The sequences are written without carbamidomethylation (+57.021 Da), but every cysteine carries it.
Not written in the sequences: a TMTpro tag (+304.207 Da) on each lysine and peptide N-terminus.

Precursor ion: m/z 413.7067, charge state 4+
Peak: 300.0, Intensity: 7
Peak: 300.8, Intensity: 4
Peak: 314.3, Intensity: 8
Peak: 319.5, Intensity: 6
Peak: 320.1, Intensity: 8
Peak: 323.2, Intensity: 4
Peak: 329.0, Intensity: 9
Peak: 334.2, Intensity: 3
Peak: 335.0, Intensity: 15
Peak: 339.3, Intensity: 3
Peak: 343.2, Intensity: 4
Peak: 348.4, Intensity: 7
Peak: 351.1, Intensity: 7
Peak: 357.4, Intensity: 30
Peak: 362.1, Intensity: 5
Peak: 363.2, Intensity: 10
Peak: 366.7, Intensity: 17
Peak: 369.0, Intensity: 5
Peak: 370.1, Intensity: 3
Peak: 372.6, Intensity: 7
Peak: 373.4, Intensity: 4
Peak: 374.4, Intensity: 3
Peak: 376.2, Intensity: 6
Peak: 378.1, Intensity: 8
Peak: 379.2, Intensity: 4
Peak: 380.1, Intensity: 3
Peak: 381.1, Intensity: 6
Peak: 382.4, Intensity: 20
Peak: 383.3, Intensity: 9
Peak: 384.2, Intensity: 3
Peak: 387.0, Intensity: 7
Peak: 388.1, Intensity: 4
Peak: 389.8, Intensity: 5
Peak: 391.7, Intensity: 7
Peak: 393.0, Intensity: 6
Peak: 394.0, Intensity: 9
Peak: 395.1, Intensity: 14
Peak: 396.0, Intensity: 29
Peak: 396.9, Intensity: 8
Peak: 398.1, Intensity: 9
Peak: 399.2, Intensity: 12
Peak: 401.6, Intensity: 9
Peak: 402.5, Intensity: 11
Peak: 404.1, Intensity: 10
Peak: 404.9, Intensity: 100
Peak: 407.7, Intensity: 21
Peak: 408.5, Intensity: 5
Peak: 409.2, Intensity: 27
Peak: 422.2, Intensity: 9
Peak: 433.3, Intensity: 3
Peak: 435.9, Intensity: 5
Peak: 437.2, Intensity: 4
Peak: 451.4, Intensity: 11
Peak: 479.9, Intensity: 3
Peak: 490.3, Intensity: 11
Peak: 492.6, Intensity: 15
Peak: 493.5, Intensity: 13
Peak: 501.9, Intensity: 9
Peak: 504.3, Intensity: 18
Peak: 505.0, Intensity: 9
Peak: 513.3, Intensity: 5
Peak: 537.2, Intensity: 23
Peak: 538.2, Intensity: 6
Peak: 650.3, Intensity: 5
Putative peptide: GAGHHHTLDSCR
How sure: 99%
Monoisotopic mass: 1650.7970 Da
Explained intensity: 14%
Cleavages seen: 7 of 11
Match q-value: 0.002
Neutral mass: 1650.798 Da
Order taken from the database: G1-A2, S10-R12
Labelled peaks:
Peak: 300.0, Intensity: 7 ?
Peak: 300.8, Intensity: 4 ?
Peak: 314.3, Intensity: 8 b4²⁺
Peak: 319.5, Intensity: 6 ?
Peak: 320.1, Intensity: 8 ?
Peak: 323.2, Intensity: 4 ?
Peak: 329.0, Intensity: 9 ?
Peak: 334.2, Intensity: 3 ?
Peak: 335.0, Intensity: 15 y2 or b7³⁺
Peak: 339.3, Intensity: 3 ?
Peak: 343.2, Intensity: 4 ?
Peak: 348.4, Intensity: 7 ?
Peak: 351.1, Intensity: 7 ?
Peak: 357.4, Intensity: 30 ?
Peak: 362.1, Intensity: 5 ?
Peak: 363.2, Intensity: 10 ?
Peak: 366.7, Intensity: 17 ?
Peak: 369.0, Intensity: 5 ?
Peak: 370.1, Intensity: 3 ?
Peak: 372.6, Intensity: 7 ?
Peak: 373.4, Intensity: 4 ?
Peak: 374.4, Intensity: 3 ?
Peak: 376.2, Intensity: 6 ?
Peak: 378.1, Intensity: 8 ?
Peak: 379.2, Intensity: 4 ?
Peak: 380.1, Intensity: 3 ?
Peak: 381.1, Intensity: 6 ?
Peak: 382.4, Intensity: 20 ?
Peak: 383.3, Intensity: 9 ?
Peak: 384.2, Intensity: 3 ?
Peak: 387.0, Intensity: 7 ?
Peak: 388.1, Intensity: 4 ?
Peak: 389.8, Intensity: 5 ?
Peak: 391.7, Intensity: 7 ?
Peak: 393.0, Intensity: 6 ?
Peak: 394.0, Intensity: 9 ?
Peak: 395.1, Intensity: 14 ?
Peak: 396.0, Intensity: 29 ?
Peak: 396.9, Intensity: 8 ?
Peak: 398.1, Intensity: 9 ?
Peak: 399.2, Intensity: 12 ?
Peak: 401.6, Intensity: 9 ?
Peak: 402.5, Intensity: 11 ?
Peak: 404.1, Intensity: 10 ?
Peak: 404.9, Intensity: 100 ?
Peak: 407.7, Intensity: 21 ?
Peak: 408.5, Intensity: 5 ?
Peak: 409.2, Intensity: 27 ?
Peak: 422.2, Intensity: 9 y3
Peak: 433.3, Intensity: 3 b2
Peak: 435.9, Intensity: 5 ?
Peak: 437.2, Intensity: 4 ?
Peak: 451.4, Intensity: 11 b6²⁺
Peak: 479.9, Intensity: 3 ?
Peak: 490.3, Intensity: 11 b3
Peak: 492.6, Intensity: 15 ?
Peak: 493.5, Intensity: 13 ?
Peak: 501.9, Intensity: 9 b7²⁺
Peak: 504.3, Intensity: 18 ?
Peak: 505.0, Intensity: 9 ?
Peak: 513.3, Intensity: 5 ?
Peak: 537.2, Intensity: 23 y4
Peak: 538.2, Intensity: 6 y4+i
Peak: 650.3, Intensity: 5 ?

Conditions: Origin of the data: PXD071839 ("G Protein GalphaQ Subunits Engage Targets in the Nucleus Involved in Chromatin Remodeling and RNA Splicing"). Sample species: Homo sapiens. Sample details: strain: HEK293A; material: cells; extract: streptavidin pulldown of biotinylated proteins; multiplexed conditions: Galphaq(Q209L)-TurboID, Galphaq(wild type)-TurboID, TurboID-CaaX control. Digestion enzyme: trypsin. The fragmentation method was CID, and the measurements were made on Orbitrap Fusion. MS2 resolution: low (0.5 m/z tolerance).